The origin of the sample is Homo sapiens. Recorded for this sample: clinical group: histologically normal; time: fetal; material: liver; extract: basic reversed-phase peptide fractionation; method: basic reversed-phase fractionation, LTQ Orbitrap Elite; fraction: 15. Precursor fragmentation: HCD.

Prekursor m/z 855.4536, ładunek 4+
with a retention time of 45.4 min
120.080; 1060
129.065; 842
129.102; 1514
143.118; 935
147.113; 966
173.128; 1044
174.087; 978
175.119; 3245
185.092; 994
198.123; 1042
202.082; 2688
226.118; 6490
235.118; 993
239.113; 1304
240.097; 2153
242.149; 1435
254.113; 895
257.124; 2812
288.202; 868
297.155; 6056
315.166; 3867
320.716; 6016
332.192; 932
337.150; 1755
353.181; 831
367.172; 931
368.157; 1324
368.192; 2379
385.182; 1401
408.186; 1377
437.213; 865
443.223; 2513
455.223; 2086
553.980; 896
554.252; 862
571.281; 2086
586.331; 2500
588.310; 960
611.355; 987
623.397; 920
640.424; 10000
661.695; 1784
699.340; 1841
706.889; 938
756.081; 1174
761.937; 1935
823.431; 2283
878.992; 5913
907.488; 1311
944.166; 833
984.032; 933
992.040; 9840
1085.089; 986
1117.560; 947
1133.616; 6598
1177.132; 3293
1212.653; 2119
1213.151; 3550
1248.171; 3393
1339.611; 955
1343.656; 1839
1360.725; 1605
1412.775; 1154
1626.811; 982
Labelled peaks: 175.12 = y1 +R | 640.42 = y5 | 320.72 = y5^2+ | 611.36 = y11^2+ | 761.94 = y14^2+ +SLT | 553.98 = y15^3+ +H | 878.99 = y16^2+ +P | 586.33 = y16^3+ | 992.04 = y18^2+ +PE | 661.70 = y18^3+ | 1085.09 = y20^2+ +SV | 1133.62 = y21^2+ +P | 756.08 = y21^3+ | 1177.13 = y22^2+ +S | 1212.65 = y23^2+ +A | 1248.17 = y24^2+ +A | 1360.73 = y26^2+ +PQ | 907.49 = y26^3+ | 202.08 = b2 +NS | 315.17 = b3 +L | 443.22 = b4 +Q | 571.28 = b5 +Q | 699.34 = b6 +Q | 623.40 = y5-NH3 | 297.16 = b3-H2O | 554.25 = b5-NH3 | 174.09 = a2 | 185.09 = internal SP | 198.12 = internal QP-CO | 226.12 = internal QP | 235.12 = internal PH | 242.15 = internal LQ | 257.12 = internal QQ | 368.19 = internal PQAA | 385.18 = internal QQQ | 455.22 = internal PQAAS | 1213.15 = y23^2+ M+1
Top hit: NSLQQQPQAASPSVPEPHSLTPVAQADPLVRR (prob. 0.99)
Chemical formula: C147H240N46O48 | Theoretical neutral mass: 3417.7753 Da | Error: +2.9 ppm | Matched intensity: 78% | Protein: Caprin-1 (CAPRIN1, Q14444) | Protein positions: 325-356 | Residues whose order the peaks leave open: N1-S2, P7-Q8, S13-V14, P15-E16, S19-T21, P22-D27, P28-R31